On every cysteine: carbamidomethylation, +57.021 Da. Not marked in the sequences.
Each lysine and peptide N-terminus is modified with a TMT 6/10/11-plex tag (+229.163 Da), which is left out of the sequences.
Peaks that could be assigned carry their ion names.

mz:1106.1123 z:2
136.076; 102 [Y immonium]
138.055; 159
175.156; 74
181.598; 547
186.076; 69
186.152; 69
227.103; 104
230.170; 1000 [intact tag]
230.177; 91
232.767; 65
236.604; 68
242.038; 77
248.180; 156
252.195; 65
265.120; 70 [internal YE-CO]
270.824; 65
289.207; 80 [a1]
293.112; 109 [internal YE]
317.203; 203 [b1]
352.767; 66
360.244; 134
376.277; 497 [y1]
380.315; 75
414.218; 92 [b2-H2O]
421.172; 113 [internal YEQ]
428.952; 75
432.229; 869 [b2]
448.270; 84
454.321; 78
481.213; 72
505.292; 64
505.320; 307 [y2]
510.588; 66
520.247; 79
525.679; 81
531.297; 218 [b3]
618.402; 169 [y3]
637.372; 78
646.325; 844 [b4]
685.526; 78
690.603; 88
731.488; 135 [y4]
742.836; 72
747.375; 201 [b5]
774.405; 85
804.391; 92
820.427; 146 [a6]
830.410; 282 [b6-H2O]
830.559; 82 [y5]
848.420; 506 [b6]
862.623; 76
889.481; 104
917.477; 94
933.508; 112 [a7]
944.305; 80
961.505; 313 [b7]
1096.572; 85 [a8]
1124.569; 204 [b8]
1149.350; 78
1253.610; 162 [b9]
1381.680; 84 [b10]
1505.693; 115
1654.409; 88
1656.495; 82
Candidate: SDVDTTLYEQVLLEK
Match probability: 99%
Chemical formula: C93[13C]8H165N19[15N]2O33 | Theoretical neutral mass: 2210.2088 Da | Share of listed intensity explained: 65% | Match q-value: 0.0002 | From protein: Anoctamin (Ano10, A0ABK0LE79) | Protein positions: 628-642 | Protein's organism: Rattus norvegicus | Observed mass: 2210.210 Da

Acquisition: The sample under study is from Rattus norvegicus. Recorded for this sample: material: whole brain. The digestion used trypsin. The spectra come from Orbitrap Fusion, and fragmentation was by HCD.